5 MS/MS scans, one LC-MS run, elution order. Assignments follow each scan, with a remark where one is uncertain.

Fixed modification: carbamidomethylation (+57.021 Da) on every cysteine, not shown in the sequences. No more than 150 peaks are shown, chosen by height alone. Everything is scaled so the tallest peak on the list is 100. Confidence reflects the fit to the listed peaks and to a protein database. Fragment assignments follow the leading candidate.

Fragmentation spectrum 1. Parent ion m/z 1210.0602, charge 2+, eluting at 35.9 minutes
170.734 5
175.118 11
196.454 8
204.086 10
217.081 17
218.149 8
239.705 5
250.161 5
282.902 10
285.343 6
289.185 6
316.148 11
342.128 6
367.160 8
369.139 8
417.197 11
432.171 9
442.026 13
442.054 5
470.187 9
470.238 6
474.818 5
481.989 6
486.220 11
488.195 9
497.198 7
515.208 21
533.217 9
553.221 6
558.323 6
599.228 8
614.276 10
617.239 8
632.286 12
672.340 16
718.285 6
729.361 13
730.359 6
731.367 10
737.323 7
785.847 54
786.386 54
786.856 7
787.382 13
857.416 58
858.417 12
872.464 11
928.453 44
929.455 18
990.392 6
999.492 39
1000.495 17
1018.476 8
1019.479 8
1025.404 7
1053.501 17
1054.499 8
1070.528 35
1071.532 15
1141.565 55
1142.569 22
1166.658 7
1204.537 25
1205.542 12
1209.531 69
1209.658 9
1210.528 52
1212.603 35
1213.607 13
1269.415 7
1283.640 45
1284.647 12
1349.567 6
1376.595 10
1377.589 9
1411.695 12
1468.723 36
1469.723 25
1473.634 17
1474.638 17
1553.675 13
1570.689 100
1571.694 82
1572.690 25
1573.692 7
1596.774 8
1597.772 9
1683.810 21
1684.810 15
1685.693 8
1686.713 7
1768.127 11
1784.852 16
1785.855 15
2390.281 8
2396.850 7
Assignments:
| m/z | ion |
|---|---|
| 175.118 | y1 +R |
| 672.340 | y6 |
| 729.361 | y7 +G |
| 786.386 | y8 +G |
| 857.416 | y9 +A |
| 928.453 | y10 +A |
| 999.492 | y11 +A |
| 1070.528 | y12 +A |
| 1141.565 | y13 +A |
| 1212.603 | y14 +A |
| 1283.640 | y15 +A |
| 1411.695 | y16 +Q |
| 1468.723 | y17 +G |
| 1596.774 | y18 +Q |
| 1683.810 | y19 +S |
| 1784.852 | y20 +T |
| 1349.567 | b14 |
| 1053.501 | y12-NH3 |
| 488.195 | b5-H2O |
| 617.239 | b6-H2O |
| 718.285 | b7-H2O |
| 990.392 | b10-H2O |
| 1473.634 | b16-H2O |
| 730.359 | y7 13C |
| 858.417 | y9 13C |
| 929.455 | y10 13C |
| 1000.495 | y11 13C |
| 1054.499 | y12-NH3 13C |
| 1071.532 | y12 13C |
| 1142.569 | y13 13C |
| 1213.607 | y14 13C |
| 1284.647 | y15 13C |
| 1469.723 | y17 13C |
| 1474.638 | b16-H2O 13C |
| 1597.772 | y18 13C |
| 1684.810 | y19 13C |
| 1785.855 | y20 13C |
First choice: ETSSTETSQGQAAAAAAAGGPSGQQR, 0.99
Formula: C94H155N33O42
Error: +2.1 ppm
Matched intensity: 47%
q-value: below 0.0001
Likely co-fragmented peptide: SEVTSGATDPPGDGETGENAEQAAK (2+, m/z 1209.53): b2 217.081, y2 218.149, y3 289.185, b3 316.148, b4 417.197, b7 632.286, y7 731.367, y10 1018.476, y12 1204.537, y16 1570.689

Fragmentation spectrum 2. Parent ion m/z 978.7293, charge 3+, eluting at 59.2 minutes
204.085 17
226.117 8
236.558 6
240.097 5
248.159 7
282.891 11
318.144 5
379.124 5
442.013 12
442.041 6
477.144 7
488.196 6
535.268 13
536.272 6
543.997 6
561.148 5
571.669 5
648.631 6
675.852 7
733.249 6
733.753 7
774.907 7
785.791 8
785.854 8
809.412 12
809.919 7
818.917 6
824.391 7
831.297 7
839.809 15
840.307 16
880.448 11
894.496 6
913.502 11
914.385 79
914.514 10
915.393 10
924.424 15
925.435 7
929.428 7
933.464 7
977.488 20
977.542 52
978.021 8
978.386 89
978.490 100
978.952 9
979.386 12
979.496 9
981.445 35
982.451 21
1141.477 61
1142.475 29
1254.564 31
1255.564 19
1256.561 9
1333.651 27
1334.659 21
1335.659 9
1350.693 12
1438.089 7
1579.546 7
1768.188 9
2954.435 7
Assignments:
| m/z | ion |
|---|---|
| 1141.477 | y25^2 |
First choice: YGDGPYNCNGGDGGYGGGPGGPGGYNNGGNR, 0.60

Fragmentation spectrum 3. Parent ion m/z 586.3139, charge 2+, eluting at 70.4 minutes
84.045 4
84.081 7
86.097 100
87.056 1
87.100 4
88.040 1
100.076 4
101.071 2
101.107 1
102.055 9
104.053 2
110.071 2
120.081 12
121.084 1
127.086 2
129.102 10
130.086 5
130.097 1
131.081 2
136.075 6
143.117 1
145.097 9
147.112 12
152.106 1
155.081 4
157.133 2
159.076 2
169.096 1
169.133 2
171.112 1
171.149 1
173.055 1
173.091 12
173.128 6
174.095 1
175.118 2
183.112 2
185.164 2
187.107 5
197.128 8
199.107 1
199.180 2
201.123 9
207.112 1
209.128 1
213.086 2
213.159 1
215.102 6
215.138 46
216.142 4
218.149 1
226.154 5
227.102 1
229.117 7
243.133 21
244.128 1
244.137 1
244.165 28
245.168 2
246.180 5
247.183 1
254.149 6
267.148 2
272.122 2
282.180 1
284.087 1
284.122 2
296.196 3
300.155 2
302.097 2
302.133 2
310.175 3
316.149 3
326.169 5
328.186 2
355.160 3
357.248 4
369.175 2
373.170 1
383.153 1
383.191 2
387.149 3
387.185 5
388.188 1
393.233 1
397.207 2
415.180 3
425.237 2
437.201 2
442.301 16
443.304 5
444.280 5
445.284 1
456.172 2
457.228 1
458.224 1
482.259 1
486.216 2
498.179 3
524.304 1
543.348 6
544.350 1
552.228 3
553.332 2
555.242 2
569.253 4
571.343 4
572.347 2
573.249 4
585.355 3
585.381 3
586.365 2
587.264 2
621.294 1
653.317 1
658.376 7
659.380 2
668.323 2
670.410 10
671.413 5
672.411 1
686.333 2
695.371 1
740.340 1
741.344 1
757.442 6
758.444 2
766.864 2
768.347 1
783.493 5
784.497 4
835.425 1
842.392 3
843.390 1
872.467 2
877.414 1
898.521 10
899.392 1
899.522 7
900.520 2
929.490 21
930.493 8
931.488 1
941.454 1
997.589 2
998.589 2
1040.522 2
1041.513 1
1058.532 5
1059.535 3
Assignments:
| m/z | ion |
|---|---|
| 147.112 | y1 +K |
| 244.165 | y2 +P |
| 357.248 | y3 +L |
| 444.280 | y4 +S |
| 543.348 | y5 +V |
| 658.376 | y6 +D |
| 757.442 | y7 +V |
| 872.467 | y8 +D |
| 929.490 | y9 +G |
| 1058.532 | y10 +E |
| 243.133 | b2 +LE |
| 300.155 | b3 +G |
| 415.180 | b4 +D |
| 129.102 | y1-H2O |
| 130.086 | y1-NH3 |
| 226.154 | y2-H2O |
| 1040.522 | y10-H2O |
| 1041.513 | y10-NH3 |
| 215.138 | a2 |
| 387.185 | a4 |
| 169.096 | int(VS-H2O) |
| 173.055 | int(GD) |
| 173.128 | int(SL-CO) |
| 183.112 | int(SL-H2O) |
| 187.107 | int(VS) |
| 201.123 | int(SL) |
| 215.102 | int(DV) |
| 272.122 | int(GDV) |
| 284.087 | int(EGD-H2O) |
| 284.122 | int(DVS-H2O) |
| 302.097 | int(EGD) |
| 302.133 | int(DVS) |
| 387.149 | int(GDVD) |
| 84.045 | imm. E-H2O |
| 84.081 | imm. K-NH3 |
| 86.097 | imm. L/I |
| 88.040 | imm. D |
| 101.107 | imm. K |
| 102.055 | imm. E |
| 87.100 | imm. L/I 13C |
| 216.142 | a2 13C |
| 244.137 | b2 13C |
| 245.168 | y2 13C |
| 388.188 | a4 13C |
| 445.284 | y4 13C |
| 544.350 | y5 13C |
| 659.380 | y6 13C |
| 758.444 | y7 13C |
| 930.493 | y9 13C |
| 1059.535 | y10 13C |
First choice: LEGDVDVSLPK, 0.95
Formula: C51H86N12O19
Error: +0.0 ppm
Matched intensity: 58%
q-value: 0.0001

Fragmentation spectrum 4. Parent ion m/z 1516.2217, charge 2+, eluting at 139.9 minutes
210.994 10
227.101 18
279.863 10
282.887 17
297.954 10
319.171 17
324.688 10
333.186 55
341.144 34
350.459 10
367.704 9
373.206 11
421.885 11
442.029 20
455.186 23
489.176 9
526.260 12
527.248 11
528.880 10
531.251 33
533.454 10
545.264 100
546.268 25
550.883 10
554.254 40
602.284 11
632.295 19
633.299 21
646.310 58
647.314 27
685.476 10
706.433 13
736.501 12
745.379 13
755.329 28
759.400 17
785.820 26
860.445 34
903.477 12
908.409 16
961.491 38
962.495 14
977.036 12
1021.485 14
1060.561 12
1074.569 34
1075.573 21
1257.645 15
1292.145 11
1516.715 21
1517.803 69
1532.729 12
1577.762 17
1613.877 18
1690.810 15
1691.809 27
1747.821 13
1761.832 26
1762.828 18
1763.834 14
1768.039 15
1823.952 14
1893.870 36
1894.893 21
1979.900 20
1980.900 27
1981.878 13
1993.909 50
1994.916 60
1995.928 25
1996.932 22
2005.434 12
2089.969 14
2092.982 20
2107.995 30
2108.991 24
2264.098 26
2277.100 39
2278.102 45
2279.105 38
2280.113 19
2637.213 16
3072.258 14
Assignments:
| m/z | ion |
|---|---|
| 333.186 | y3 +TGR |
| 545.264 | y5 +PD |
| 646.310 | y6 +T |
| 759.400 | y7 +L |
| 860.445 | y8 +T |
| 961.491 | y9 +T |
| 1074.569 | y10 +L |
| 1690.810 | y15 |
| 1761.832 | y16 +A |
| 1993.909 | y18 +TM |
| 2277.100 | y21 +GLI |
| 755.329 | b7 |
| 527.248 | y5-H2O |
| 2089.969 | y19-NH3 |
| 908.409 | b9-NH3 |
| 1021.485 | b10-NH3 |
| 341.144 | int(NPE) |
| 455.186 | int(NPEN) |
| 554.254 | int(PENNV) |
| 546.268 | y5 13C |
| 647.314 | y6 13C |
| 962.495 | y9 13C |
| 1075.573 | y10 13C |
| 1691.809 | y15 13C |
| 1762.828 | y16 13C |
| 1763.834 | y16 13C2 |
| 1994.916 | y18 13C |
| 1995.928 | y18 13C2 |
| 1996.932 | y18 13C3 |
| 2278.102 | y21 13C |
| 2279.105 | y21 13C2 |
| 2280.113 | y21 13C3 |
First choice: SNPENNVGLITMANNCEVLTTLTPDTGR, 0.90
Formula: C124H207N37O47S2
Error: -3.2 ppm
Matched intensity: 54%
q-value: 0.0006

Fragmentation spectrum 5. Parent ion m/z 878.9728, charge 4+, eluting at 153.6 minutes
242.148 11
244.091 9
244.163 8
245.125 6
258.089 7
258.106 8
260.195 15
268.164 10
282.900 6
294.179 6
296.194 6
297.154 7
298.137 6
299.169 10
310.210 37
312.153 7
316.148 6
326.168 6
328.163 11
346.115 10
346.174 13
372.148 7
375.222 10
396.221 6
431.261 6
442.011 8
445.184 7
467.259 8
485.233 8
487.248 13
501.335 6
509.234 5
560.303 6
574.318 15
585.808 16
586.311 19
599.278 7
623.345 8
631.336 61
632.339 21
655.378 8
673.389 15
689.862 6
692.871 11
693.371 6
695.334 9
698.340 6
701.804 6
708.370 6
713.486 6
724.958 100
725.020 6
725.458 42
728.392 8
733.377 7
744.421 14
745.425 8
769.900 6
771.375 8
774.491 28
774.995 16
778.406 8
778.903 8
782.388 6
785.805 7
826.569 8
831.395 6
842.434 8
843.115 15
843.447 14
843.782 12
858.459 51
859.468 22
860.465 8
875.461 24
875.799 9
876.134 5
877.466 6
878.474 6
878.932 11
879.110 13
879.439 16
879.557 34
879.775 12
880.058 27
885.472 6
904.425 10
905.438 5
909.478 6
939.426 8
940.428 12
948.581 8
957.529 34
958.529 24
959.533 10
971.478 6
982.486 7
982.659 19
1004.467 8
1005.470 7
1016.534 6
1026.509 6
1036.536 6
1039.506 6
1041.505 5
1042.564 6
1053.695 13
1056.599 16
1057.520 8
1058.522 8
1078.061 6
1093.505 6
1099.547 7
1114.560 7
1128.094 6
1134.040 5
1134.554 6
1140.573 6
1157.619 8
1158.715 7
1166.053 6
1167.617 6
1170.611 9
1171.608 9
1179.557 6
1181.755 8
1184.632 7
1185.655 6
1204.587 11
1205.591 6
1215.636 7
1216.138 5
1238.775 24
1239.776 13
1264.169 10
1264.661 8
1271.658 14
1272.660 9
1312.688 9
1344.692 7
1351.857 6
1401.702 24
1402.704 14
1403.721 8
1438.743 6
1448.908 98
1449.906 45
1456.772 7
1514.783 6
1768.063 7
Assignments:
| m/z | ion |
|---|---|
| 260.195 | y2 +LK |
| 375.222 | y3 +D |
| 574.318 | y5 +AQ |
| 631.336 | y6 +G |
| 744.421 | y7 +I |
| 858.459 | y8 +N |
| 957.529 | y9 +V |
| 1056.599 | y10 +V |
| 1344.692 | y12 +CQ |
| 1401.702 | y13 +G |
| 1514.783 | y14 +I |
| 560.303 | b5 |
| 673.389 | b6 +I |
| 1157.619 | b10 |
| 1271.658 | b11 +N |
| 1167.617 | y11-NH3 |
| 294.179 | b3-H2O |
| 655.378 | b6-H2O |
| 1026.509 | b9-H2O |
| 1140.573 | b10-NH3 |
| 1438.743 | b13-NH3 |
| 1171.608 | p^3 |
| 242.148 | int(AIG) |
| 299.169 | int(NLA) |
| 328.163 | int(TPF-H2O) |
| 346.115 | int(GCQ) |
| 346.174 | int(TPF) |
| 372.148 | int(QEN) |
| 445.184 | int(GCQV) |
| 485.233 | int(IQEN) |
| 632.339 | y6 13C |
| 745.425 | y7 13C |
| 859.468 | y8 13C |
| 860.465 | y8 13C2 |
| 958.529 | y9 13C |
| 959.533 | y9 13C2 |
| 1272.660 | b11 13C |
| 1402.704 | y13 13C |
First choice: LTPFTIQENLNLALNSASAIGCQVVNIGAQDLK, 0.90
Formula: C153H254N42O50S
Error: +7.9 ppm
Matched intensity: 30%
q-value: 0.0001

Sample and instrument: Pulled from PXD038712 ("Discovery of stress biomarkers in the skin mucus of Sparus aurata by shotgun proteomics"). The sample under study is from Sparus aurata. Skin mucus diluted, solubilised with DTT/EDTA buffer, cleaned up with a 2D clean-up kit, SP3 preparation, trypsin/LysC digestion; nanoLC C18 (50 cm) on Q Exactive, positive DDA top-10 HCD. Experimental condition: material: skin mucus; treatment: hypoxia. Cleavage enzyme: trypsin. Mass spectrometer used: Q Exactive.